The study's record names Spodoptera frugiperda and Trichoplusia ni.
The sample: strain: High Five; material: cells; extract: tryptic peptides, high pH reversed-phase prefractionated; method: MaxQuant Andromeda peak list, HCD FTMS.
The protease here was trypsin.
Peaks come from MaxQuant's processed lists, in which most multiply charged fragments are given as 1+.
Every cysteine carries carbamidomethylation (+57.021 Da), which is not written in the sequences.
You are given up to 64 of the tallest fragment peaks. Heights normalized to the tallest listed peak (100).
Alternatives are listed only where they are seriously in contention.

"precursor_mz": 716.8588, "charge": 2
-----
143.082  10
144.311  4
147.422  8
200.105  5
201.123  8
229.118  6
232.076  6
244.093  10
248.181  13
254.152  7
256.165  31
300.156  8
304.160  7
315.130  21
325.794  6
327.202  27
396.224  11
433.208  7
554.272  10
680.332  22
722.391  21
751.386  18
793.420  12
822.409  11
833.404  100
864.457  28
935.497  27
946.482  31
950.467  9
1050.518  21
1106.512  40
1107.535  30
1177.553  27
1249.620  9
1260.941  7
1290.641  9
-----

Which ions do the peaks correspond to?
{"304.160": "y2", "433.208": "y3", "833.404": "y7", "946.482": "y8", "1106.512": "y9", "1177.553": "y10", "1290.641": "y11", "143.082": "b1", "256.165": "b2", "327.202": "b3", "232.076": "internal-AC", "300.156": "internal-IGE"}

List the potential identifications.
1. [Carbamyl]-VIACIGETLEER - 85%

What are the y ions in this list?
y2, y3, y7, y8, y9, y10 and y11.

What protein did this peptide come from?
Triosephosphate isomerase (LOC118263360, A0A2H1VCN8, Spodoptera frugiperda), residues 122 to 133; number of other genes with the same peptide: 4.